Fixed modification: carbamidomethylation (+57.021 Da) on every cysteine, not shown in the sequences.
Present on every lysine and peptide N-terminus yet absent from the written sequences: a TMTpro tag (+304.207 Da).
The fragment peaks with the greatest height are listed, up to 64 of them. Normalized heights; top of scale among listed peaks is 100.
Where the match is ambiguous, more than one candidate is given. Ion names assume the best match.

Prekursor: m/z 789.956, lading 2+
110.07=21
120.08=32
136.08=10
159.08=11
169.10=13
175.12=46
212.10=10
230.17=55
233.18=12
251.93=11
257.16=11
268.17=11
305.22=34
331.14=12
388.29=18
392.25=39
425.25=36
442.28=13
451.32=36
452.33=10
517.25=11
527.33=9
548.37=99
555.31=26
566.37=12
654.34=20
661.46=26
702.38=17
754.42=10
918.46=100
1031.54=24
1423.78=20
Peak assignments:
ion	m/z
y1	451.32
y2	548.37
y3	661.46
b1	392.25
b2	555.31
b3	702.38
b5	918.46
b6	1031.54
immonium F	120.08
immonium Y	136.08
intact tag	305.22
Peptide matches:
1. SYFTDLPK | 99%
Modified residues: only the fixed ones; Explained intensity: 54%; Cleavages seen: 6 of 7; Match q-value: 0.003; Protein: Lanosterol synthase (Lss, Q8BLN5); Position in protein: 63-70; Organism: Mus musculus

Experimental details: The sample was prepared from Mus musculus. Sample conditions: material: medial prefrontal cortex. Proteolytic enzyme: trypsin. Instrument used: Orbitrap Fusion Lumos.